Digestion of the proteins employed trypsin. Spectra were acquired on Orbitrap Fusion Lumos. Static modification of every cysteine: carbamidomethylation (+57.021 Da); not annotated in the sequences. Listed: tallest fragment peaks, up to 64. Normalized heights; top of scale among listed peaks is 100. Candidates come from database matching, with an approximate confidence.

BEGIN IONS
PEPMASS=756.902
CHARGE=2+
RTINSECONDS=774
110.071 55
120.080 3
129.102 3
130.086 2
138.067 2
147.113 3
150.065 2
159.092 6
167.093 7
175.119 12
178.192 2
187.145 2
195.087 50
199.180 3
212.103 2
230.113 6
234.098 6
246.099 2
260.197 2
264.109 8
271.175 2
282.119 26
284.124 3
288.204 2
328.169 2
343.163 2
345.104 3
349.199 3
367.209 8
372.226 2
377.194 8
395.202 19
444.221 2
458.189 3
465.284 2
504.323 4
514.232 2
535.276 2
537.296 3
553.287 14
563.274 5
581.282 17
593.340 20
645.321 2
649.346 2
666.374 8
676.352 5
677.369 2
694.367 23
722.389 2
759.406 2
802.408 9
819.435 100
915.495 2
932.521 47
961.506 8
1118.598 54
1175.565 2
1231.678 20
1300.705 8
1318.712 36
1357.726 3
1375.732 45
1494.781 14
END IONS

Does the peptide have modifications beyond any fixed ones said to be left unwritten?
No.

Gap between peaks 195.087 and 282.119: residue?
It works out to 87.032, which fits serine (S) (residue mass 87.032).

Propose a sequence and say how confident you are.
HGSLWLPEGFTLR - firm

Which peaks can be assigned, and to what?
y7 819.435 | imm H 110.071 | y9 1118.598 | b2 195.087 | y8 932.521 | y12 1375.732 | y11 1318.712 | b3 282.119 | b6 694.367 | y5 593.340 | y10 1231.678 | b4 395.202 | b5 581.282 | a5 553.287 | y1 175.119 | y7-NH3 802.408 | b3-H2O 264.109 | a4 367.209 | b4-H2O 377.194 | a6 666.374 | y11-H2O 1300.705 | a2 167.093 | imm W 159.092 | b5-H2O 563.274 | b6-H2O 676.352 | internal-PEG 284.124 | y12-H2O 1357.726 | imm F 120.080 | y6 722.389 | internal-PEGFTL 645.321 | internal-GSLW 444.221 | y3-NH3 372.226 | y2 288.204 | y2-NH3 271.175 | y8-NH3 915.495

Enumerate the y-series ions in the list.
y1, y2, y5, y6, y7, y8, y9, y10, y11 and y12.

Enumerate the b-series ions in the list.
b2, b3, b4, b5 and b6.